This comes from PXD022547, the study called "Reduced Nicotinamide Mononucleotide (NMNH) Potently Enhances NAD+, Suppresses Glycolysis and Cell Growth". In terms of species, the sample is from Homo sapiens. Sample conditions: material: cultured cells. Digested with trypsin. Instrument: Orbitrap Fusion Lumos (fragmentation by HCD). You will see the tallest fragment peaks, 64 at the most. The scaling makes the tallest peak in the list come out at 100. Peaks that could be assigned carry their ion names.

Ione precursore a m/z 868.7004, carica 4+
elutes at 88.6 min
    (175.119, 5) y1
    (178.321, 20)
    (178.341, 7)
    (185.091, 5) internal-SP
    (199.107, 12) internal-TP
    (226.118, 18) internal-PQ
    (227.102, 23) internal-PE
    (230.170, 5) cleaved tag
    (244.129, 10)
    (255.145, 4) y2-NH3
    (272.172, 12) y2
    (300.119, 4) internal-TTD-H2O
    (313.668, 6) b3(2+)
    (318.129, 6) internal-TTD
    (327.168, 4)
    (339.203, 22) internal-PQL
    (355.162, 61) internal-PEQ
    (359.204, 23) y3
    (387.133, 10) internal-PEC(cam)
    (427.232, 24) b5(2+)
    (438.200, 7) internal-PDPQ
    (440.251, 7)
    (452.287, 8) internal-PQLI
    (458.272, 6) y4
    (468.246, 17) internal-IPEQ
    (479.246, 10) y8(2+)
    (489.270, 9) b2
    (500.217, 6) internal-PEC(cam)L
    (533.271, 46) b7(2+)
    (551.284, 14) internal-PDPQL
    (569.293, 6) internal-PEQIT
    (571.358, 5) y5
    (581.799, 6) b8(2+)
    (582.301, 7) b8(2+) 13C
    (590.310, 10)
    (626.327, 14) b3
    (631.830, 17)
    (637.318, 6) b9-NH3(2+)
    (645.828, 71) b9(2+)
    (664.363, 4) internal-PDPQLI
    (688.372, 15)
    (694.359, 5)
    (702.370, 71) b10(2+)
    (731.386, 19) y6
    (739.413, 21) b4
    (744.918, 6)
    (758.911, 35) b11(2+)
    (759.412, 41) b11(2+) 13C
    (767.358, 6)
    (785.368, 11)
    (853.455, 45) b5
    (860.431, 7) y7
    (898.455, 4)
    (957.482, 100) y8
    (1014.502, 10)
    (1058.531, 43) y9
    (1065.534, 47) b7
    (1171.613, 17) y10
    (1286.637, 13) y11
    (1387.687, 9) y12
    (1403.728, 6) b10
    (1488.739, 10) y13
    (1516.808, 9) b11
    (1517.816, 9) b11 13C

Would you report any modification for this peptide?
Yes, this peptide carries a TMT 6/10/11-plex tag on the N-terminus and carbamidomethylation on C23.

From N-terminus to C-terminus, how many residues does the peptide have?
It contains 28 residues.

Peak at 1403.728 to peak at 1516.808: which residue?
They sit 113.080 apart, and that matches leucine or isoleucine (L/I) (residue mass 113.084).

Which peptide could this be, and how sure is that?
(tmt)-MQHLNPDPQLIPEQITTDITPEC(cam)LVSPR
ID confidence: 0.99

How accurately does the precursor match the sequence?
Error -0.5 ppm vs. calculated m/z 868.7008.

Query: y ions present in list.
y1, y2, y3, y4, y5, y6, y7, y8, y9, y10, y11, y12 and y13.

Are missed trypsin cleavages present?
No missed sites.

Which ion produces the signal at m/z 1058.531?
The peak at m/z 1058.531 is the ion y9, which here means the last 9 residues (TPECLVSPR), charge 1+.